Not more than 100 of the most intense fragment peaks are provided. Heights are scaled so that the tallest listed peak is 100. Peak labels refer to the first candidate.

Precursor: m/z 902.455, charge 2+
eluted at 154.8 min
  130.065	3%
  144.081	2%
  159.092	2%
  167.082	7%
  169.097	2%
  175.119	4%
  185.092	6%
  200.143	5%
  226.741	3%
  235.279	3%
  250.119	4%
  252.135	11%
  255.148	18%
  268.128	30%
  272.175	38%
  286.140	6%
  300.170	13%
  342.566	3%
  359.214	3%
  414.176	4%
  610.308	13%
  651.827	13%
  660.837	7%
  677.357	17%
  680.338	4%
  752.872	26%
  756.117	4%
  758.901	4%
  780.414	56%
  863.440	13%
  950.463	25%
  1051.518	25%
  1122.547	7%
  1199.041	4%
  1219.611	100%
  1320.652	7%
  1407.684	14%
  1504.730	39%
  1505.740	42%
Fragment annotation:
159.092  immonium W
167.082  internal PS-H2O
169.097  internal PA
175.119  y1
185.092  internal PS
268.128  internal PST-H2O
272.175  a2
286.140  internal PST
300.170  b2
610.308  y12++
651.827  y13-H2O++
660.837  y13++
677.357  y7
752.872  y15++
863.440  y8
950.463  y9
1051.518  y10
1122.547  y11
1219.611  y12
1320.652  y13
1407.684  y14
1504.730  y15
1505.740  y15 isotope
Suggested sequence: WLPSTPATSWGGLTSSR [99%]
Mods: none | Chemical formula: C81H122N22O25 | Intensity explained: 78% | Organism: Homo sapiens | Observed mass: 1802.895 Da

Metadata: The sample material stems from Homo sapiens. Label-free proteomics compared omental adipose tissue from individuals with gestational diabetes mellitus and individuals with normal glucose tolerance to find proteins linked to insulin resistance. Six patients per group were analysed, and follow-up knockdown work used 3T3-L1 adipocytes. Recorded for this sample: material: omental adipose tissue; method: label-free, Q Exactive. Fragmented using HCD.